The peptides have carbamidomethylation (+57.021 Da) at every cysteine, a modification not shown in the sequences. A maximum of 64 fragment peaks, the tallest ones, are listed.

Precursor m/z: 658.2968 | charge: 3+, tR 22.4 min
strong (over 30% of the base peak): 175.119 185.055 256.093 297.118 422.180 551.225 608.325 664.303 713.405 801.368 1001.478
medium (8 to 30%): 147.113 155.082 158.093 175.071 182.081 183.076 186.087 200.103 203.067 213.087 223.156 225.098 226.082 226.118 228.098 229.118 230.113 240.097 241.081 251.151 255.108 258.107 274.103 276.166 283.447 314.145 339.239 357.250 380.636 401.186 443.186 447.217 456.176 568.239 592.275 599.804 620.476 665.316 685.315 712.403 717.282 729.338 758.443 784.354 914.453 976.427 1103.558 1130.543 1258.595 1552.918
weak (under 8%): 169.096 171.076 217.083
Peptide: DSAQNAQEQSIHIESCR 99%
Formula: C77H125N27O32S
Calculated mass: 1971.8705 Da
Precursor error: -1.0 ppm
Matched intensity: 58%
Precursor neutral mass: 1971.869 Da
Order not shown by the fragments: D1-S2, Q4-N5, A6-Q7, E8-Q9, S15-C16
Labelled peaks: y6+ at 801.368; b2-H2O+ at 185.055; y4+ at 551.225; y5+ at 664.303; b3-H2O+ at 256.093; y1+ at 175.119; y8+ at 1001.478; y3+ at 422.180; y11-NH3++ at 685.315; AQN internal at 314.145; y7+ at 914.453; AQ internal at 200.103; b2+ at 203.067; y10+ at 1258.595; QE-CO internal at 230.113; IH internal at 251.151; b3+ at 274.103; NA internal at 186.087; y6++ at 401.186; QE internal at 258.107; y6-NH3+ at 784.354; a2+ at 175.071; y1-NH3+ at 158.093; y12++ at 729.338; NAQE internal at 443.186; QE-H2O internal at 240.097; IH-CO internal at 223.156; ES internal at 217.083

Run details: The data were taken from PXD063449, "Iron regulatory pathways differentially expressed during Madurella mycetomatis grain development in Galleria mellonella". The sample was obtained from Madurella mycetomatis. Protease: trypsin. The instrument was Q Exactive, and the fragmentation method was HCD.